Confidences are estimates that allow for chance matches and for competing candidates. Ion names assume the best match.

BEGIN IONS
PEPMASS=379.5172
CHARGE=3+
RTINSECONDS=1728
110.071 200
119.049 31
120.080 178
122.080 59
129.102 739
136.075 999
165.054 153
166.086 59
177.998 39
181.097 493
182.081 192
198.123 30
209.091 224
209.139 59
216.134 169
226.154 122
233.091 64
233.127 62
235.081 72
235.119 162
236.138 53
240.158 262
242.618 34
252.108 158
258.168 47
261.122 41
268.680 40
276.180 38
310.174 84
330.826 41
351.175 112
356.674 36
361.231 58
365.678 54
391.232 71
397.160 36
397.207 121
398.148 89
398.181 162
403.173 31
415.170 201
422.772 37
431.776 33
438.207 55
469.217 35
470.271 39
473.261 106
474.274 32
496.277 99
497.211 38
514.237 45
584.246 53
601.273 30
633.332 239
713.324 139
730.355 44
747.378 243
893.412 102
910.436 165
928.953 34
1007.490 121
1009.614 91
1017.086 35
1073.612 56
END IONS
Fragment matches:
y1 +Y: 182.081
y2 +K: 310.174
y3 +S: 397.207
y4 +V: 496.277
y5 +H: 633.332
y6 +N: 747.378
y7 +Y: 910.436
y8 +P: 1007.490
y6-NH3: 730.355
y6-NH3++: 365.678
y7-NH3: 893.412
b2-H2O: 209.091
internal-NHV: 351.175
internal-YNH: 415.170
internal-NHVS: 438.207
internal-YNHV: 514.237
immonium H: 110.071
immonium Y: 136.075
Likeliest peptide: EPYNHVSKY
Reliability: secure, 99%
Formula: C52H73N13O16 | Precursor error: -0.0 ppm | Backbone bonds with an ion: 8 of 8 | Protein match: Histone-lysine N-methyltransferase SETD7 (SETD7, Q8WTS6) | Position in protein: 279-287 | Observed mass: 1135.530 Da | Residues the ladder does not order: none

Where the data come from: There was no protease digestion in this experiment. Mass spectrometer used: Orbitrap Fusion Lumos.